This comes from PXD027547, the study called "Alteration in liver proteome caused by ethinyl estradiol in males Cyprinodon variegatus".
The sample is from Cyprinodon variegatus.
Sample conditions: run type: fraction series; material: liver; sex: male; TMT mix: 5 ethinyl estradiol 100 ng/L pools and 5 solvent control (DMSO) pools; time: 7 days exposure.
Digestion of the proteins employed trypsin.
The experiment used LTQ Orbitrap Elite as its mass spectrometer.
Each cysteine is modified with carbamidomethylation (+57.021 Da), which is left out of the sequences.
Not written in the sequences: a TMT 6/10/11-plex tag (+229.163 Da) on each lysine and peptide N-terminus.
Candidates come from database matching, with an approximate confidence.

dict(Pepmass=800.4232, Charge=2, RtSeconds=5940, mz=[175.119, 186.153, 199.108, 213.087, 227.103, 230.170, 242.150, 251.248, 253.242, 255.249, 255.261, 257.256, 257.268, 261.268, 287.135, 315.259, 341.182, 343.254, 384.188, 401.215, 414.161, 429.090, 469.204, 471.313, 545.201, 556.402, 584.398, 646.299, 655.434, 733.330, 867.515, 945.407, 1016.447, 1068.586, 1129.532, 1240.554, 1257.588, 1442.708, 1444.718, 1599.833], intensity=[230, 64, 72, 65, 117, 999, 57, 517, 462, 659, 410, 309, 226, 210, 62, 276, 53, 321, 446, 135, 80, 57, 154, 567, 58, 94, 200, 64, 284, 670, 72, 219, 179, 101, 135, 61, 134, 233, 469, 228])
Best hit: IQIAPDSGGMPER [near certain]
PTMs: only the fixed ones
Chemical formula: C65[13C]4H115N18[15N]O22S
Share of listed intensity explained: 61%
Backbone bonds with an ion: 9 of 12
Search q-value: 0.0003
Precursor neutral mass: 1598.832 Da
Order taken from the database: P5-D6, P11-E12
Fragment matches:
175.119  y(1) +R
401.215  y(3) +PE
646.299  y(6) +GGM
733.330  y(7) +S
945.407  y(9) +PD
1016.447  y(10) +A
1129.532  y(11) +I
1257.588  y(12) +Q
343.254  b(1) +I
471.313  b(2) +Q
584.398  b(3) +I
655.434  b(4) +A
867.515  b(6) +PD
1068.586  b(9) +SGG
287.135  y(2)-NH3
384.188  y(3)-NH3
1240.554  y(12)-NH3
315.259  a(1)
556.402  a(3)
1599.833  precursor
199.108  int. PE-CO
213.087  int. PD
227.103  int. PE
242.150  int. QI
414.161  int. PDSGG
545.201  int. PDSGGM
230.170  whole tag